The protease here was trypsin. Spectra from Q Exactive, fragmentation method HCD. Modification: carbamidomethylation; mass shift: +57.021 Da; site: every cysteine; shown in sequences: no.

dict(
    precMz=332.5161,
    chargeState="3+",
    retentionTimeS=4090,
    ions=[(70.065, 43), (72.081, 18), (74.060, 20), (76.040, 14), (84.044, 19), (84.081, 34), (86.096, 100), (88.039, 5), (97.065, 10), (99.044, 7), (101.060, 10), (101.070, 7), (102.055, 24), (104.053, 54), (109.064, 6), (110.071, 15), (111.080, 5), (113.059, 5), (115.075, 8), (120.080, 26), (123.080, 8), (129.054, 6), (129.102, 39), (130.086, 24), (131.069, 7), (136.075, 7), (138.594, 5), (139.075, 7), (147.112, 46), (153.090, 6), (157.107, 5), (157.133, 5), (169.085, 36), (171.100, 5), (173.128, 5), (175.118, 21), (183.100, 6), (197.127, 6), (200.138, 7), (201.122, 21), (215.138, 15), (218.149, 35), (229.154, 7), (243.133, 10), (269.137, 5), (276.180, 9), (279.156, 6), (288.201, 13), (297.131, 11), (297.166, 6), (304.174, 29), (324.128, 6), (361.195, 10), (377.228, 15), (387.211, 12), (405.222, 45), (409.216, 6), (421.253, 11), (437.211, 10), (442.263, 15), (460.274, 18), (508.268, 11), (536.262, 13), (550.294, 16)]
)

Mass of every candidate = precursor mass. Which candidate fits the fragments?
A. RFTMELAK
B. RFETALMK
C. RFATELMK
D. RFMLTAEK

A, peptide RFTMELAK.

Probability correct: 0.99
Peak identities: y1^2 (74.060) | Imm-E-H2O (84.044) | Imm-K-NH3 (84.081) | Imm-L/I (86.096) | Imm-E (102.055) | Imm-M (104.053) | Imm-F (120.080) | y1-H2O (129.102) | y1-NH3 (130.086) | y1 (147.112) | y2-H2O (200.138) | y2-NH3 (201.122) | int EL-CO (215.138) | y2 (218.149) | int EL (243.133) | a2 (276.180) | b2 (304.174) | a3 (377.228) | b3-H2O (387.211) | b3 (405.222) | y4-H2O (442.263) | y4 (460.274) | a4 (508.268) | b4 (536.262)